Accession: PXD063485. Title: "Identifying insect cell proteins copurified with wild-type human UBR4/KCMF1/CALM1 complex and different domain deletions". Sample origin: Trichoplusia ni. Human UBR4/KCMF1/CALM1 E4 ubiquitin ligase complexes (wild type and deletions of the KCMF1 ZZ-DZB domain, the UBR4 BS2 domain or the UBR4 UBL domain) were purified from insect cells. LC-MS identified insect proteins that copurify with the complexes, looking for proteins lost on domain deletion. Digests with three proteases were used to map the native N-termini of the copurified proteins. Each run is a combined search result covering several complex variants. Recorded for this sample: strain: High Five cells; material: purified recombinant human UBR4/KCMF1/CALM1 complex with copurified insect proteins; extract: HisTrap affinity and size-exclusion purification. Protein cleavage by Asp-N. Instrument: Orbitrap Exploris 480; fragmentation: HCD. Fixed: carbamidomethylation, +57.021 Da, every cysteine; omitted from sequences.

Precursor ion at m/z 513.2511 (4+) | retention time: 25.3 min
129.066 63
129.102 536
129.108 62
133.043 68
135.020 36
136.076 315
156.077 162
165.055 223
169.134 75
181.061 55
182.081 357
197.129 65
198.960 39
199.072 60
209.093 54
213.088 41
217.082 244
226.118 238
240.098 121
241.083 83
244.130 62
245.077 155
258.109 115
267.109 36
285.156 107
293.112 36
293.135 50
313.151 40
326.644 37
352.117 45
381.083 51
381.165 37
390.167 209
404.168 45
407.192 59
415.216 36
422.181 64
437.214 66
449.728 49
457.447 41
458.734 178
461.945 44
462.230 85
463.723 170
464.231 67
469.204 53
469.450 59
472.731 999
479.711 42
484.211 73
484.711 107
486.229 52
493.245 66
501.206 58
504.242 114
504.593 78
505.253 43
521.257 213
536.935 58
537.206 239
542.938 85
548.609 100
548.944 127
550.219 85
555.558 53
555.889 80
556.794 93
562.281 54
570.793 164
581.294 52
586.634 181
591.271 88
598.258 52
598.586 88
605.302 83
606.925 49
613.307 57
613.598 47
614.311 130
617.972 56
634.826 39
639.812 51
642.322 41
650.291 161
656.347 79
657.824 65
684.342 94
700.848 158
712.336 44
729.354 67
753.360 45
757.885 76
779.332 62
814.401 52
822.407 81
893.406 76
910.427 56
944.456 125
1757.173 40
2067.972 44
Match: DKSNQRGSAPVSSKSNPQY 95%
Elemental formula: C84H136N28O32; Theoretical neutral mass: 2048.9875 Da; Share of listed intensity explained: 38%; Cleavages seen: 9 of 18; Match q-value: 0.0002; From protein: Protein PRRC2C-like (LOC113493000, A0A7E5VE28); Residues: 1344-1362; Species: Trichoplusia ni; Residues whose order the peaks leave open: D1-K2, S3-S8, K14-N16, P17-Q18
Ions assigned:
* 472.731 = b9^2
* 182.081 = y1
* 136.076 = Y immonium
* 226.118 = b2-H2O
* 521.257 = b10^2
* 390.167 = y3-NH3
* 463.723 = b9-H2O^2
* 570.793 = b11^2
* 614.311 = b12^2
* 548.944 = b16^3 isotope
* 944.456 = b9
* 548.609 = b16^3
* 605.302 = b12-H2O^2
* 822.407 = b16^2
* 893.406 = y8-NH3
* 437.214 = b8^2
* 657.824 = b13^2
* 244.130 = b2
* 407.192 = y3
* 910.427 = y8
* 562.281 = b11-NH3^2
* 712.336 = b6-NH3
* 505.253 = y9^2
* 313.151 = b3-H2O
* 293.112 = y2-NH3